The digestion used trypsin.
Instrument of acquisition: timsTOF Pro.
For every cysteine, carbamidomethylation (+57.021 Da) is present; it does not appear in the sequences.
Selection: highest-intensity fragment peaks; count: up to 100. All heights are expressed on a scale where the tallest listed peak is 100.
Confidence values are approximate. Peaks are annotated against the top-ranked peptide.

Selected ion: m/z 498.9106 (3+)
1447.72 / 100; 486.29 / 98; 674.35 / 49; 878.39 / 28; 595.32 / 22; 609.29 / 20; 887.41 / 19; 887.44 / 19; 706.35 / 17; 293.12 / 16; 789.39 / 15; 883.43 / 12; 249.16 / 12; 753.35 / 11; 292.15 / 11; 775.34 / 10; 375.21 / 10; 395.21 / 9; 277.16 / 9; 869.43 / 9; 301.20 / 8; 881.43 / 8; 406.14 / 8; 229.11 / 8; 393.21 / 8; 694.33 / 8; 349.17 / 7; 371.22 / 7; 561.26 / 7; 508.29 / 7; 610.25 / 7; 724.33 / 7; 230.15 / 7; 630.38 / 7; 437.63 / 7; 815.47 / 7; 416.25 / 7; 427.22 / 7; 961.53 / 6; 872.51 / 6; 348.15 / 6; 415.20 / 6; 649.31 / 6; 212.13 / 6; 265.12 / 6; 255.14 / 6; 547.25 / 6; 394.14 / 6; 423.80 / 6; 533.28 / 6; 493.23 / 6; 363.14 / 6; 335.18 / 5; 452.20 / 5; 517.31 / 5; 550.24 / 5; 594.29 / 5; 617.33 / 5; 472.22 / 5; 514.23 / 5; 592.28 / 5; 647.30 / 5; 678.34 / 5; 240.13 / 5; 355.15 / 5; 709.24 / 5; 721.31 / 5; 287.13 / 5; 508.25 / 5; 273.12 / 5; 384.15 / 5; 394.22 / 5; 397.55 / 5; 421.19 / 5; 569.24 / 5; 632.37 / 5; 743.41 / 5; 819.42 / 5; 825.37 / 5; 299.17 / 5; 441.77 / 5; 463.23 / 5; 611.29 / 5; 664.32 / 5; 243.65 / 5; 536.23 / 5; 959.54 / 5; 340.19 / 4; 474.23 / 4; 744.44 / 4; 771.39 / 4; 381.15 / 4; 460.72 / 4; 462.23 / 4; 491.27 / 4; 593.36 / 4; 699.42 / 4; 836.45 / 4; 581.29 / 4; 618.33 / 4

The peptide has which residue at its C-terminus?
Lysine, written K.

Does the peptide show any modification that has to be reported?
The answer is no.

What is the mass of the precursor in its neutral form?
Applying (m/z − 1.00728) × 3 yields 1493.710 Da.

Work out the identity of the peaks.
486.29 (y4); 243.65 (y4++); 617.33 (y5); 674.35 (y6); 789.39 (y7); 230.15 (b2); 393.21 (b3); 609.29 (b5); 706.35 (b6); 878.39 (b8); 771.39 (y7-H2O); 375.21 (b3-H2O); 581.29 (a5); 678.34 (a6); 493.23 (precursor-NH3+++); 340.19 (int PEL)

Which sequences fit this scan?
  TKYTDPDGMPELK (0.99)

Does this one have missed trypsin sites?
Uncut after K2; total 1.

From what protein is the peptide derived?
Aminotransferase (CCNA_01603, A0A0H3C8I0), residues 62 to 74.